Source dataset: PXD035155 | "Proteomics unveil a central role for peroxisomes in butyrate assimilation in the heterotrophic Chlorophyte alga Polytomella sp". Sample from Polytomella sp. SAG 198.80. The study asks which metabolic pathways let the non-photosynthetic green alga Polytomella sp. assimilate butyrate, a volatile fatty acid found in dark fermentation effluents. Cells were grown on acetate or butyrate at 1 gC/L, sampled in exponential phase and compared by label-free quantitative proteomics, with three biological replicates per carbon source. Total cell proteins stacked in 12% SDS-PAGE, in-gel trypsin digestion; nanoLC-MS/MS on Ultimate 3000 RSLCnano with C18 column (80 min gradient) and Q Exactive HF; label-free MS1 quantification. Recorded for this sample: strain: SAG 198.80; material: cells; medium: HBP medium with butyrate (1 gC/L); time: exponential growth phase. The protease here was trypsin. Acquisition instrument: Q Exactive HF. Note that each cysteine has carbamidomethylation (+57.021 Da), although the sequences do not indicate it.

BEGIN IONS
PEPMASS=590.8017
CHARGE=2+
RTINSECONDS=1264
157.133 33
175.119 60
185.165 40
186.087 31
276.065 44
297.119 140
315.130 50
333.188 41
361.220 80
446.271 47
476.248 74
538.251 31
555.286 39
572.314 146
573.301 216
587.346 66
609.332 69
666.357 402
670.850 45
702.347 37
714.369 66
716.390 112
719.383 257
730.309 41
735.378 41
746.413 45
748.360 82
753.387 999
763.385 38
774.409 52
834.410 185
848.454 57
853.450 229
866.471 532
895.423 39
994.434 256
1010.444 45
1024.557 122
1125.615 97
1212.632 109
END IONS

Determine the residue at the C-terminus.
It is arginine (R).

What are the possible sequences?
EGQLSGYLSAR [99%]

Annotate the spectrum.
175.12 [y1]; 186.09 [internal-GQ]; 297.12 [b3-H2O]; 315.13 [b3]; 333.19 [y3]; 446.27 [y4]; 609.33 [y5]; 666.36 [y6]; 735.38 [y7-H2O]; 753.39 [y7]; 848.45 [y8-H2O]; 866.47 [y8]

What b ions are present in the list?
b3.